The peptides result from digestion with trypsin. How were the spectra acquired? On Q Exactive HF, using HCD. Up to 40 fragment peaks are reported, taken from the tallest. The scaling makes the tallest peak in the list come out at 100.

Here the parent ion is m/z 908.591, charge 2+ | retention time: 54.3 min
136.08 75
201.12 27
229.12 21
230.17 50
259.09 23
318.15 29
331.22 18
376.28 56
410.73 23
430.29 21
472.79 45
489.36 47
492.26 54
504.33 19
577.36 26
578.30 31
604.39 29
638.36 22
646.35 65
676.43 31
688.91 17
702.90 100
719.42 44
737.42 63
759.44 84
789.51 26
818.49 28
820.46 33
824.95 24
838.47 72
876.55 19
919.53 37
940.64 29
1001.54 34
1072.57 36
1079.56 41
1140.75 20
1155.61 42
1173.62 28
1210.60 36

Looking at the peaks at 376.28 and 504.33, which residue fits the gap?
Peak-to-peak difference 128.05; matches glutamine (Q), residue mass 128.06.

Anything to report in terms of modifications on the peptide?
Affirmative: a TMT 6/10/11-plex tag on the N-terminus and a TMT 6/10/11-plex tag on K12.

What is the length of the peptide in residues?
Residue count: 12.

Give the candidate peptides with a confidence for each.
[TMT6plex]-TVFVLSPILLQK[TMT6plex]
Chance of being right: 0.99

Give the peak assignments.
  376.28 y1
  230.17 tag ion
  676.43 b4
  940.64 y6
  577.36 b3
  789.51 b5
  430.29 b2
  1140.75 y8
  876.55 b6
  504.33 y2
  331.22 b1

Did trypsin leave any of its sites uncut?
None present.